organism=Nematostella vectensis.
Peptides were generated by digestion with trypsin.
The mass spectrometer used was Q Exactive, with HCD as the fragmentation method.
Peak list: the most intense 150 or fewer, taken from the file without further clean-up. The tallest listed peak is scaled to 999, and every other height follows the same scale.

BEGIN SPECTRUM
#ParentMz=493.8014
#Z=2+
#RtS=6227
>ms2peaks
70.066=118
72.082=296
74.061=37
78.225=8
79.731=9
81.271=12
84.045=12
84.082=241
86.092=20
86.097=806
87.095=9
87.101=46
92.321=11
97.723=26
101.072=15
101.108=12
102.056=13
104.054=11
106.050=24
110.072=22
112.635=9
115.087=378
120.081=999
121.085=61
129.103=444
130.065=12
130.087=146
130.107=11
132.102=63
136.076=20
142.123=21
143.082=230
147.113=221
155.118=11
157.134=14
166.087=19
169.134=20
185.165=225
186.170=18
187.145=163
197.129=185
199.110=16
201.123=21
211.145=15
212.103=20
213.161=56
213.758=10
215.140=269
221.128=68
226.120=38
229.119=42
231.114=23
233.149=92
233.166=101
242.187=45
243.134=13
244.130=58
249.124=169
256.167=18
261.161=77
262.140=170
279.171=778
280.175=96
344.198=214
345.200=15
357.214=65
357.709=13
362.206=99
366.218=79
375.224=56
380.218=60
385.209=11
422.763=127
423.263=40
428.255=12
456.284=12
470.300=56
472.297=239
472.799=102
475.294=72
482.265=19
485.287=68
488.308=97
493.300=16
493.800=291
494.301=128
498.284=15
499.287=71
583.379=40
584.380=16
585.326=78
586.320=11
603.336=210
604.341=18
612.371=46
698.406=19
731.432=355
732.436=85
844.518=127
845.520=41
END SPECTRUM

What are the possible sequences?
[Carbamyl]-VIKDILDK
Estimated probability: 90%

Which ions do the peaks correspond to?
immonium V 72.082 | immonium K-NH3 84.082 | immonium L/I 86.097 | immonium L/I isotope 87.101 | immonium K 101.108 | a1 115.087 | y1-H2O 129.103 | y1-NH3 130.087 | y1-H2O isotope 130.107 | b1 143.082 | y1 147.113 | internal-DI-CO 201.123 | internal-DI 229.119 | internal-IK 242.187 | y2-H2O 244.130 | b2 256.167 | y2 262.140 | y3-H2O 357.214 | y6-NH3++ 357.709 | y6++ 366.218 | y3 375.224 | y7++ 422.763 | y7++ isotope 423.263 | y4-H2O 470.300 | b4-NH3 482.265 | precursor-NH3++ 485.287 | y4 488.308 | precursor++ 493.800 | precursor++ isotope 494.301 | b4 499.287 | a5 584.380 | y5-H2O 585.326 | y5 603.336 | y5 isotope 604.341 | b5 612.371 | y6 731.432 | y6 isotope 732.436 | y7 844.518 | y7 isotope 845.520

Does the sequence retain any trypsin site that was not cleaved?
Missed cleavage count: 1; located after K3.